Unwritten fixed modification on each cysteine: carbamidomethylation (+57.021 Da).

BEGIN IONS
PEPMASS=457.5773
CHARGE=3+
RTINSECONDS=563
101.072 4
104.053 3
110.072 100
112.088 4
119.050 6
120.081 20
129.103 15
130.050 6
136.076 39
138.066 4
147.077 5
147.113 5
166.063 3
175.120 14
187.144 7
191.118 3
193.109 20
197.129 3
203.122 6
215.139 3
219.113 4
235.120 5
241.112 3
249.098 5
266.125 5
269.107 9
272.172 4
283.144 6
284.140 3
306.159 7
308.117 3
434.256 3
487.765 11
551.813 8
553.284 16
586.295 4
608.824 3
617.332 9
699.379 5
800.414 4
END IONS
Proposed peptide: HMVGNRIEMRK 90%
PTMs: none; Theoretical neutral mass: 1369.7071 Da; Precursor mass error: +2.2 ppm; Share of listed intensity explained: 42%; Bond coverage: 4 of 10; Protein: Alginate export domain-containing protein (NITMOv2_4425, A0A0K2GIM6); Precursor neutral mass: 1369.710 Da; Order taken from the database: V3-E8, M9-R10
Peaks accounted for: 110.072 (imm(H)), 129.103 (y1-H2O), 269.107 (b2), 617.332 (y10++), 551.813 (y9++), 147.113 (y1), 112.088 (imm(R-NH3)), 104.053 (imm(M)), 434.256 (y3), 608.824 (y10-NH3++), 241.112 (a2)

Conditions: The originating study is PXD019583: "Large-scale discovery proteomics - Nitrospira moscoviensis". Source organism: Nitrospira moscoviensis. Conditions of this sample: strain: M-1; genome: NZ_CP011801.1; material: cells; medium: NOB mineral salts medium with nitrite; setting: membrane bioreactor, steady state; extract: membrane protein fraction (DDM solubilised). Proteolysis was carried out with trypsin. Spectra from Q Exactive.